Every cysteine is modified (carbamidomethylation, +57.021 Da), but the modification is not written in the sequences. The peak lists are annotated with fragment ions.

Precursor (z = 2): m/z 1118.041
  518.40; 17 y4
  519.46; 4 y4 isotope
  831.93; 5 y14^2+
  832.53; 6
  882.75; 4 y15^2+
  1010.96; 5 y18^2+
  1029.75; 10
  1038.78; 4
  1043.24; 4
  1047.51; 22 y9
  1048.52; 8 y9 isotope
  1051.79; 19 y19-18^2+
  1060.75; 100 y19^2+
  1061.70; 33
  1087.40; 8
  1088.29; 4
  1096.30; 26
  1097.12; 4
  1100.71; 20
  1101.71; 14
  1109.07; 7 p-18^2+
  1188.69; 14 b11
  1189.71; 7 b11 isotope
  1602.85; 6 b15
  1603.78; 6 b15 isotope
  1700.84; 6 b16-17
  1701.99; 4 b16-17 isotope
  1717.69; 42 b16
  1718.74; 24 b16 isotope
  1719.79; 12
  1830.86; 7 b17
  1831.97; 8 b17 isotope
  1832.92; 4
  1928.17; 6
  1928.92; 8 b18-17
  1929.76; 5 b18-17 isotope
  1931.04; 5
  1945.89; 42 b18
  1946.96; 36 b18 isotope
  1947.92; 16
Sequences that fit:
1. DVTGVTPNTFRPPYGDIDDR, probability 90%
Calculated monoisotopic mass: 2234.0604 Da | Bonds covered: 9 of 19 | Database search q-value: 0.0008 | From protein: chitin deacetylase (M408DRAFT_17837, A0A0C3AGC5) | Protein positions: 268-287 | Organism: Serendipita vermifera | Residues the ladder does not order: T3-V5, P7-R11, P12-G15, D19-R20

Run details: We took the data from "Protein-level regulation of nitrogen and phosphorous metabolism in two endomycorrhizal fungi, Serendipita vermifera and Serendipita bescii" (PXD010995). The sample comes from Serendipita vermifera MAFF 305830. Sample details: method: 2D LC-MS/MS, LTQ Orbitrap. Digestion was done with trypsin. The fragment scans are low resolution (about ±0.5 m/z).